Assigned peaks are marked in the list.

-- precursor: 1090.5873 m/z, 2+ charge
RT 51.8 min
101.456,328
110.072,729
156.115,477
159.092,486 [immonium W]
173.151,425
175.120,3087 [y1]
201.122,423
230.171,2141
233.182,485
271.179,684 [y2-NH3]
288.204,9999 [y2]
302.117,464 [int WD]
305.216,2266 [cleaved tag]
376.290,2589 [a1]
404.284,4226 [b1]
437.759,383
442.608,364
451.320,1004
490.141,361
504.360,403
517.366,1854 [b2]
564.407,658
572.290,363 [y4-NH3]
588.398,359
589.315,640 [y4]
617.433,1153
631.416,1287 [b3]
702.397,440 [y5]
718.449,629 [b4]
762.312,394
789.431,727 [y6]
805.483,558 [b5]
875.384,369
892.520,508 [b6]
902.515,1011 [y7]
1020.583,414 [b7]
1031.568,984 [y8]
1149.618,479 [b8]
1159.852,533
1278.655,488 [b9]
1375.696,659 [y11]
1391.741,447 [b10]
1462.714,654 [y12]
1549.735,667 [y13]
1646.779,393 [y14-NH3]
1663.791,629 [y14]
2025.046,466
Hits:
- [TMTpro]-VLNSSSQEEISIWDIR: high, 99%
PTMs: a TMTpro tag on the N-terminus
Elemental formula: C89[13C]7H155N23[15N]2O32
Precursor mass error: +7.1 ppm
Bond coverage: 14 of 15
Source protein: Trafficking protein particle complex subunit 14 (Trappc14, Q3UTZ3)
Protein positions: 242-257
Protein's organism: Mus musculus
Precursor neutral mass: 2179.160 Da

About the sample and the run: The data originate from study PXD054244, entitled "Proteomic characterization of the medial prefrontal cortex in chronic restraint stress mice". The sample is from Mus musculus. Recorded for this sample: material: medial prefrontal cortex. The digesting enzyme was trypsin. Spectra from Orbitrap Fusion Lumos.